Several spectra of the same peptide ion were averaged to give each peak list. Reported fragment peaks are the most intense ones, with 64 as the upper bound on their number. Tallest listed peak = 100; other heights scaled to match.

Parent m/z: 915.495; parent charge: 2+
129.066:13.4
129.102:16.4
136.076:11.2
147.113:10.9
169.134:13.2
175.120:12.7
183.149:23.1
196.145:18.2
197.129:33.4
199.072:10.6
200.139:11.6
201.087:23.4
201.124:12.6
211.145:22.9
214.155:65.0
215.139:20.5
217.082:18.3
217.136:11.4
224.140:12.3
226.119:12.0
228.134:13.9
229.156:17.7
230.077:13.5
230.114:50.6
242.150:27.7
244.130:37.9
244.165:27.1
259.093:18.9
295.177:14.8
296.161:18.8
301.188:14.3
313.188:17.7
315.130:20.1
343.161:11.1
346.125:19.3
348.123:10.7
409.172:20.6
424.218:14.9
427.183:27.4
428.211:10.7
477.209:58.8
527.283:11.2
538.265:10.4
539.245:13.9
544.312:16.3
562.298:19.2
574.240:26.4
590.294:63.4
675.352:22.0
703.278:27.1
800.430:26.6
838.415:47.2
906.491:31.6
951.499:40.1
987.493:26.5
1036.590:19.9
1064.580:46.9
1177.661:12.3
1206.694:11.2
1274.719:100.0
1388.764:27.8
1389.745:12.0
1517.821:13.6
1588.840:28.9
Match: QIAENPILLYMK[Formyl]GSPK
Confidence: likely
Other candidates: QIAENPILLYMKGS[Formyl]PK (unlikely)
From protein: Glutaredoxin 4 (grxD, P0AC69) | Residues: 11-26 | Protein's organism: Escherichia coli
Peaks accounted for, taking the likeliest candidate:
m/z 1274.719: y11
m/z 214.155: a2
m/z 838.415: y7
m/z 1064.580: y9
m/z 951.499: y8
m/z 906.491: prec-H2O 2+
m/z 1588.840: y14
m/z 1388.764: y12
m/z 242.150: b2
m/z 244.165: y2
m/z 201.087: int AE
m/z 183.149: int PI-CO
m/z 211.145: int PI
m/z 675.352: y6
m/z 315.130: int AEN
m/z 296.161: b3-NH3
m/z 313.188: b3
m/z 129.102: y1-H2O
m/z 544.312: y5
m/z 424.218: b4-H2O
m/z 295.177: b3-H2O
m/z 539.245: b5-NH3
m/z 1517.821: y13
m/z 1177.661: y10
m/z 224.140: b2-H2O
m/z 1389.745: y12 isotope
m/z 527.283: y5-NH3
m/z 136.076: Y immonium
m/z 147.113: y1
m/z 428.211: int IAEN
m/z 538.265: b5-H2O

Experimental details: Sample species: Escherichia coli. The spectra were recorded with HCD fragmentation.